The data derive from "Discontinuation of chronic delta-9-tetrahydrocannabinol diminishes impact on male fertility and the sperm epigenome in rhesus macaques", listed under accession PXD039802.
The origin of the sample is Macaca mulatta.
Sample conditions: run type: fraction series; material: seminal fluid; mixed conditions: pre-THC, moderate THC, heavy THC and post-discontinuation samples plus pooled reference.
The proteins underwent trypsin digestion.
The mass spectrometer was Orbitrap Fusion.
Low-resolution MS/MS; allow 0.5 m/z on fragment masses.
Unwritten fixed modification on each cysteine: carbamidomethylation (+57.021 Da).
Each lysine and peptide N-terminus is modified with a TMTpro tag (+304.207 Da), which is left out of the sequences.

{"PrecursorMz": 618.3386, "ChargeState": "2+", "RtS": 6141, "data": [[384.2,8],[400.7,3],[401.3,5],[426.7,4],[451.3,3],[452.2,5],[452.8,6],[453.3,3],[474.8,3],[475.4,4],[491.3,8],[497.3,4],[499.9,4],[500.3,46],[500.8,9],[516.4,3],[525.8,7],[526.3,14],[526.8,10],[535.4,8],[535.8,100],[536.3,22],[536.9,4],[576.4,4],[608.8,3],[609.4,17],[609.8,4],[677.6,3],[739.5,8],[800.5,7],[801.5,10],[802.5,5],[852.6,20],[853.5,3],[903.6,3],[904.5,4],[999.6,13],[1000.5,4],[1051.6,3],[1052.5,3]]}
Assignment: VATYIM(+15.99)AF - 99%
Elemental formula: C52[13C]7H91N9[15N]2O15S; Observed mass: 1234.663 Da; Order not shown by the fragments: V1-A2, A7-F8
Marked peaks: 384.2 -> y3 | 497.3 -> y4 | 475.4 -> b2 | 576.4 -> b3 | 739.5 -> b4 | 852.6 -> b5 | 999.6 -> b6 | 609.4 -> precursor-H2O^2 | 853.5 -> b5 isotope | 1000.5 -> b6 isotope